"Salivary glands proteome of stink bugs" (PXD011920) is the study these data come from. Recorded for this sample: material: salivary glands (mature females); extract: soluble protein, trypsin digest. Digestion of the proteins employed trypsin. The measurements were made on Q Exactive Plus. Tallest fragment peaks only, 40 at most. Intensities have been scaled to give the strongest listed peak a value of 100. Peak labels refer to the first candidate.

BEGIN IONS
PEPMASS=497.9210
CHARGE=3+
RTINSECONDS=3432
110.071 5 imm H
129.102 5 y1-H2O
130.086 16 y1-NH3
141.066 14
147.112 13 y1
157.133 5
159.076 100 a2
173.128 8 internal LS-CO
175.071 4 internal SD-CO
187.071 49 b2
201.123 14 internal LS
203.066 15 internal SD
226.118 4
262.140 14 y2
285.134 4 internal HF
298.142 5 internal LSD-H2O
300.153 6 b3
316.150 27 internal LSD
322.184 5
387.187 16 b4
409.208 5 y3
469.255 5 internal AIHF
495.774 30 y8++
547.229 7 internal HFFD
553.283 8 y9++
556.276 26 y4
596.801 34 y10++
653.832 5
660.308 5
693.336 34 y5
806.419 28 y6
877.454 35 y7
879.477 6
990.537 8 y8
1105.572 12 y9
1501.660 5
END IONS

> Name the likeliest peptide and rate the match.
DALSDLAIHFFDK, high, 99%

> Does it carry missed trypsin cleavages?
Count: 0.

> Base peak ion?
The peak at m/z 159.076 is the ion a2, which here means the first 2 residues (DA), charge 1+, minus CO.

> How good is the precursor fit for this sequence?
The deviation from the calculated m/z of 497.9208 is +0.4 ppm.

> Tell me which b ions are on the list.
b2, b3 and b4.